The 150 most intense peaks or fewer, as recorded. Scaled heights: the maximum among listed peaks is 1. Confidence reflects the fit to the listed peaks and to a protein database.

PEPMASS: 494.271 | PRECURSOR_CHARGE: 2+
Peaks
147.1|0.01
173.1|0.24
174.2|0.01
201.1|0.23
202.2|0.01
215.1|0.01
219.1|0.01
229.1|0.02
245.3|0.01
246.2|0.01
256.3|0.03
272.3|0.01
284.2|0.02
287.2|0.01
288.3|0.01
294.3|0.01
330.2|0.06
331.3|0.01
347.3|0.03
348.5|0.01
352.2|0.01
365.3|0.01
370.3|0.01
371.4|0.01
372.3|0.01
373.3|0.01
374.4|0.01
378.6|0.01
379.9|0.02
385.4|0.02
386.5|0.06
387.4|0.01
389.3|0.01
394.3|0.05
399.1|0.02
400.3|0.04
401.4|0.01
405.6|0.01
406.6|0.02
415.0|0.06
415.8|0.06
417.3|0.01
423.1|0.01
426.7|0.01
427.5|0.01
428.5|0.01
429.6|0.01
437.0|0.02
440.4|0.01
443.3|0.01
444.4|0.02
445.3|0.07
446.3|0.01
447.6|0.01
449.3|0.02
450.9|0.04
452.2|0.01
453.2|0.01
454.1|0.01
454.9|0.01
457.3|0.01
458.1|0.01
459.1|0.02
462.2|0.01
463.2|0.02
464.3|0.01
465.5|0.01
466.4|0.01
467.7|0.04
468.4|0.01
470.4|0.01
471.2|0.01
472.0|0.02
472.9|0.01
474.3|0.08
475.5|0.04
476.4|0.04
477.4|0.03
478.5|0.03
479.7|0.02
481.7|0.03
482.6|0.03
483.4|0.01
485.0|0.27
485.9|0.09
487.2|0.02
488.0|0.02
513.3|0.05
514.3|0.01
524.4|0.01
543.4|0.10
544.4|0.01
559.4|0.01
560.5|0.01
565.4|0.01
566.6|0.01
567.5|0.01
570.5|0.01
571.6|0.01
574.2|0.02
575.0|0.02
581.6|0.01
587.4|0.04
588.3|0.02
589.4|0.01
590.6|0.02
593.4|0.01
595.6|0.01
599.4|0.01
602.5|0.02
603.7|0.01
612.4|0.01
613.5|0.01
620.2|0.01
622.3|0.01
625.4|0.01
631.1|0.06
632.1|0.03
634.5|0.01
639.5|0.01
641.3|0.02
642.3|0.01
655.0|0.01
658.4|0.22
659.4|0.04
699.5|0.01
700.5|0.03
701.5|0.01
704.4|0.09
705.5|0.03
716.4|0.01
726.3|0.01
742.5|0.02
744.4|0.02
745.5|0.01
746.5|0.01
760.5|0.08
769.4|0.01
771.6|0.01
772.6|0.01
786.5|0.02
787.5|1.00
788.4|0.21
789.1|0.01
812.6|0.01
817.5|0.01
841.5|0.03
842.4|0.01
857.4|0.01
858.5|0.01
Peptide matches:
#1 SLEDPVTVK	0.99
Modifications: none
Calculated mass: 986.5284 Da
Bonds covered: 6 of 8
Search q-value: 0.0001
Fragment annotation:
  347.3 y3
  543.4 y5
  658.4 y6
  787.5 y7
  394.3 y7^2
  201.1 b2
  445.3 b4
  641.3 b6
  742.5 b7
  841.5 b8
  173.1 a2
  485.0 parent-H2O^2
  446.3 b4 M+1
  544.4 y5 M+1
  642.3 b6 M+1
  659.4 y6 M+1
  788.4 y7 M+1
  842.4 b8 M+1

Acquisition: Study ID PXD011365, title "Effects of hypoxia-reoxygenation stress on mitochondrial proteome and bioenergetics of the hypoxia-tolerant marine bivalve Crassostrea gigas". Organism of origin: Magallana gigas. Sample conditions: material: gill mitochondria; extract: phosphoprotein-enriched mitochondrial proteins. Protein digestion was performed with trypsin. Fragment masses are of low resolution, good to about 0.5 m/z.